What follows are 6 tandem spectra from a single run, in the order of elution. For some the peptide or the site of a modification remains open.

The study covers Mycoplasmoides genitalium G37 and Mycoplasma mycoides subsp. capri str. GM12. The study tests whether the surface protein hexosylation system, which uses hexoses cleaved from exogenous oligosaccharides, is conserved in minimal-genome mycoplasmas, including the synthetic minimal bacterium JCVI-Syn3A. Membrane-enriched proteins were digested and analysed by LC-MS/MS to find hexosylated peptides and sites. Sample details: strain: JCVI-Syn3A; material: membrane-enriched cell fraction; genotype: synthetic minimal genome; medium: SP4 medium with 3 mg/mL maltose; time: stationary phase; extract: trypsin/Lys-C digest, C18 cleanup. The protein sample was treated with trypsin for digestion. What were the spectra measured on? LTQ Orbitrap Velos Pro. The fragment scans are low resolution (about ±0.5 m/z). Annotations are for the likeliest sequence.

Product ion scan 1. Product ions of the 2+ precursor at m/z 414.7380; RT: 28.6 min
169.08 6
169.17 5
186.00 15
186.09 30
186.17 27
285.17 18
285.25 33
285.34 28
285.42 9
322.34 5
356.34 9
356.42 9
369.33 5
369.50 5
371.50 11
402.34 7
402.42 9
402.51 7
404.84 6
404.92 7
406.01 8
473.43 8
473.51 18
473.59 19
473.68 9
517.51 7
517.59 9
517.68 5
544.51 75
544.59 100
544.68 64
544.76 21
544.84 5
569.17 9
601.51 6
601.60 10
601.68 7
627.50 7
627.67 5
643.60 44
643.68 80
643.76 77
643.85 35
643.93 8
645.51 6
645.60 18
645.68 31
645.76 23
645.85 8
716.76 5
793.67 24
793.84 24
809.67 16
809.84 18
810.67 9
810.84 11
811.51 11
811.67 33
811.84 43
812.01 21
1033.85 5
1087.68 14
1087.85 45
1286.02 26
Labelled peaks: 402.42 y3 | 473.59 y4 | 544.59 y5 | 643.68 y6 | 322.34 y6^2+ | 186.09 b2 | 285.25 b3 | 356.42 b4 | 169.17 b2-NH3 | 406.01 parent-H2O^2+
Ranked matches:
1. GQVAANIR: 50%

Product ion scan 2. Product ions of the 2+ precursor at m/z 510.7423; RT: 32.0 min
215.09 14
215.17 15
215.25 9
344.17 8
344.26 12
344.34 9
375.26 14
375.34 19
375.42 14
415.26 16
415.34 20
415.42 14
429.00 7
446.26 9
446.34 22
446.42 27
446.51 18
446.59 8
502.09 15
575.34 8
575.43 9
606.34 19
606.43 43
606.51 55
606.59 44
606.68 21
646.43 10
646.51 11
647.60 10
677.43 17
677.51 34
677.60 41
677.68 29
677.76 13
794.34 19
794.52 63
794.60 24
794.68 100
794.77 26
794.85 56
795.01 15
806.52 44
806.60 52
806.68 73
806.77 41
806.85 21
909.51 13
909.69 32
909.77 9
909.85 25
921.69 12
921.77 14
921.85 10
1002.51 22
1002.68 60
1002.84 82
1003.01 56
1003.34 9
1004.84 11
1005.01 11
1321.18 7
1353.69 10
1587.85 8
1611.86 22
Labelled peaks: 375.34 y3 | 446.42 y4 | 606.51 y5 | 677.60 y6 | 806.68 y7 | 921.77 y8 | 215.17 b2 | 344.26 b3 | 415.34 b4 | 575.43 b5 | 646.51 b6 | 502.09 parent-H2O^2+
Ranked matches:
1. VDEAC(cam)ASIR: 90%
From protein: IstB-like ATP binding family protein (TS59_0675, A0AAE2JTN0)
Cleavage: one end was not made by the enzyme

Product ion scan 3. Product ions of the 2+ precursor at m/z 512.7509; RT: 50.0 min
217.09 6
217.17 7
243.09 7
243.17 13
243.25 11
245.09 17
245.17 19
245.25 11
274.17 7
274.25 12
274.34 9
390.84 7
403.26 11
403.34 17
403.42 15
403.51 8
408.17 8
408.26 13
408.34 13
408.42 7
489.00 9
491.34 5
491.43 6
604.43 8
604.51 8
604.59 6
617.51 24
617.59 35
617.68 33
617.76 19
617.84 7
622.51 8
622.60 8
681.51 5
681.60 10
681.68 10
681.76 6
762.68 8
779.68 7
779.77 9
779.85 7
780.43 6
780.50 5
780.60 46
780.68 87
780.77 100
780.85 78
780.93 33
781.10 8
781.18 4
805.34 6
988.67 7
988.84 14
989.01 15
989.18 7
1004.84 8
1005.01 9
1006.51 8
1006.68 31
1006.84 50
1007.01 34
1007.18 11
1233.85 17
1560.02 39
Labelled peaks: no ion series assigned
Ranked matches: no confident match

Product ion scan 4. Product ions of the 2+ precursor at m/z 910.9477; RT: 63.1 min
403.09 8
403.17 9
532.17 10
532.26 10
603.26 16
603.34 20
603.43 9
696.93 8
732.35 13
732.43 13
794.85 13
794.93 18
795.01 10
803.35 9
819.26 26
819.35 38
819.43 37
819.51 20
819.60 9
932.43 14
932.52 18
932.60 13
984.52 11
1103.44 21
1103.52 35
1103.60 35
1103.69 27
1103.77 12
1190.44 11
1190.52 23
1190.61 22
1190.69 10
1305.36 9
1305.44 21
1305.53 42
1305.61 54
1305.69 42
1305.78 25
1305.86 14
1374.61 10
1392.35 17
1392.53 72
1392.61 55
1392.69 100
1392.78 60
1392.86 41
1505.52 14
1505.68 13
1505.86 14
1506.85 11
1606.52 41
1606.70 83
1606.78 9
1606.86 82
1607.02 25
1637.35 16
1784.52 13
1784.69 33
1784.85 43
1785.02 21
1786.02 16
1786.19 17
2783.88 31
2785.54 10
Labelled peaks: 403.17 y3 | 532.17 y4 | 603.34 y5 | 732.35 y6 | 819.35 y7 | 932.52 y8 | 1103.52 y10 | 1190.52 y11 | 1305.61 y12 | 1392.69 y13 | 696.93 y13^2+ | 1505.52 y14 | 1606.70 y15 | 1374.61 y13-H2O | 794.93 y15-H2O^2+ | 984.52 b10-H2O
Ranked matches:
1. TITISN(deam)SGNLSEAEVER: 99%
From protein: Chaperone protein DnaK (dnaK, Q6MT06)

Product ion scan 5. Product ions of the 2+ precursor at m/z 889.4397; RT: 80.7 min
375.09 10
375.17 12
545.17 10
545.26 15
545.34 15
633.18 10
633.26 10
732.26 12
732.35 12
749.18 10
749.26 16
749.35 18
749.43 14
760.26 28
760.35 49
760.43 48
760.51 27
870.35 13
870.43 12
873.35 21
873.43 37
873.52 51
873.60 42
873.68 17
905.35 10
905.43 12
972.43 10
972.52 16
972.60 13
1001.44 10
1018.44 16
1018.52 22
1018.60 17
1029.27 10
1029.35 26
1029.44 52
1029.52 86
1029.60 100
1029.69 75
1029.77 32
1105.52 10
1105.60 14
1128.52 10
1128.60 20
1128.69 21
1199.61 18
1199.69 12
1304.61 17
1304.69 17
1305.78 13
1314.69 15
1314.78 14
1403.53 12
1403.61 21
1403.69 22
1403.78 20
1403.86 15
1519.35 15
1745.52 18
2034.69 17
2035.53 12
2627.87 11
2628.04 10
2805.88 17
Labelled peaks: 375.17 y3 | 545.26 y5 | 760.35 y7 | 873.52 y8 | 972.52 y9 | 1029.60 y10 | 1128.69 y11 | 1199.61 y12 | 1314.69 y13 | 749.35 b7 | 905.43 b9 | 1018.52 b10 | 1105.60 b11 | 1304.61 b13 | 1403.69 b14 | 633.26 b6-NH3 | 732.35 b7-NH3 | 1001.44 b10-NH3
Ranked matches:
1. NDAYDAVGVISQAVNNK: 99%
From protein: Cell division protein FtsZ (ftsZ, A0AAE2EJT1)
Cleavage: one end was not made by the enzyme

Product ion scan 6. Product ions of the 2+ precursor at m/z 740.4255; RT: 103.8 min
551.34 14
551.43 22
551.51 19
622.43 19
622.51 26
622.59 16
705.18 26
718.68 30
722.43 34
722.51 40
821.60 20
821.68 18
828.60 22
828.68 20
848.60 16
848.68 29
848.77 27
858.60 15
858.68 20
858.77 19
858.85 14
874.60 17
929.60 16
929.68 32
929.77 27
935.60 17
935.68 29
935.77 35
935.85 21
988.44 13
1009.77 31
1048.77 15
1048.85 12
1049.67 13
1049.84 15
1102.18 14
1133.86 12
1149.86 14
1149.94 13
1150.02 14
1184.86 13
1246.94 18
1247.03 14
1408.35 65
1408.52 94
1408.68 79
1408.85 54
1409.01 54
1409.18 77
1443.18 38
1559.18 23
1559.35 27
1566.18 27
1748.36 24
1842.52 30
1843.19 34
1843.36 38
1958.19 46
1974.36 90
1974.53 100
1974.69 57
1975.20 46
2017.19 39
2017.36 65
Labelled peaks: 551.43 y5 | 622.51 y6 | 848.68 y8 | 1048.77 y10 | 1149.86 y11 | 858.68 b8 | 929.68 b9 | 1133.86 b11 | 1246.94 b12
Ranked matches:
1. (cam)-TTATSLLLAFGISK: 40%